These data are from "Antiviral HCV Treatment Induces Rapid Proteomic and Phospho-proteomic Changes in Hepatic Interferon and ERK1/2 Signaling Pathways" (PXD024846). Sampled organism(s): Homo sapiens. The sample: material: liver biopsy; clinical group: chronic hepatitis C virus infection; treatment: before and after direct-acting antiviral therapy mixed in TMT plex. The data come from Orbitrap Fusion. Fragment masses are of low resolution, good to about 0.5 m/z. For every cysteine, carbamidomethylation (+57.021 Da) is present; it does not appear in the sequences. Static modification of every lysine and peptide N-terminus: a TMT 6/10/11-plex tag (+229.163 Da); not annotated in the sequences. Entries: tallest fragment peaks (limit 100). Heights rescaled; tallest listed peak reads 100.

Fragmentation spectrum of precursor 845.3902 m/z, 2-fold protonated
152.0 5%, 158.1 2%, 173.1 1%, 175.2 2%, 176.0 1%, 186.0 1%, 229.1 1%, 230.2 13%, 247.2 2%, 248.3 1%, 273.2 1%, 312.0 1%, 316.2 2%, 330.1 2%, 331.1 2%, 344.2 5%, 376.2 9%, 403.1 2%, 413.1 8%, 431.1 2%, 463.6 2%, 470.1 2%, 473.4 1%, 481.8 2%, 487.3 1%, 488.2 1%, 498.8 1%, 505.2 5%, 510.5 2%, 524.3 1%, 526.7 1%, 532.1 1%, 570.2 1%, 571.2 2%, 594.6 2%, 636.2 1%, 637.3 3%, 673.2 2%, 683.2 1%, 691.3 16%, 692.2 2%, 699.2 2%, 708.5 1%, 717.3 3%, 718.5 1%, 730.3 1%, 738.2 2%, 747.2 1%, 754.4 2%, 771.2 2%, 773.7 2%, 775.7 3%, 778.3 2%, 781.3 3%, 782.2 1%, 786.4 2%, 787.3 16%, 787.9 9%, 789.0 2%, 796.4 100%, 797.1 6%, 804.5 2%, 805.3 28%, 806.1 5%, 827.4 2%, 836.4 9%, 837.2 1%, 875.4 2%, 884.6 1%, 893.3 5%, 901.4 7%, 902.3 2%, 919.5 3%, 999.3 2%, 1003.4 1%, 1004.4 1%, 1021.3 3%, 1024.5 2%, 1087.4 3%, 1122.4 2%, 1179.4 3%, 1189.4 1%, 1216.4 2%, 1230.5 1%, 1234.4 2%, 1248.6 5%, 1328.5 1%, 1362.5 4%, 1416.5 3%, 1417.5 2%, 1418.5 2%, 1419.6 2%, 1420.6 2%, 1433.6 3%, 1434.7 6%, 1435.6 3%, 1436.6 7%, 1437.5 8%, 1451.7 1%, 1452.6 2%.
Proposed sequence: NS(+79.97)GTQSDGEEK
Match probability: 65%
Close rivals: NSGT(+79.97)QSDGEEK (35%)
The doubt is over which residue is modified.
Source protein: LLGL scribble cell polarity complex component 2 (LLGL2, Q6P1M3)
Location: 960-970
Taxon: Homo sapiens
Measured neutral mass: 1688.766 Da
Identified fragments under the best match: 376.2 -> y1 +K; 505.2 -> y2 +E; 691.3 -> y4 +GE; 893.3 -> y6 +SD; 1021.3 -> y7 +Q; 1122.4 -> y8 +T; 1179.4 -> y9 +G; 344.2 -> b1 +N; 1248.6 -> y10-H3PO4; 413.1 -> b2-H3PO4; 470.1 -> b3-H3PO4; 571.2 -> b4-H3PO4; 699.2 -> b5-H3PO4; 901.4 -> b7-H3PO4; 1087.4 -> b9-H3PO4; 1216.4 -> b10-H3PO4; 316.2 -> a1; 796.4 -> parent-H3PO4^2; 836.4 -> parent-H2O^2; 692.2 -> y4 iso1; 902.3 -> b7-H3PO4 iso1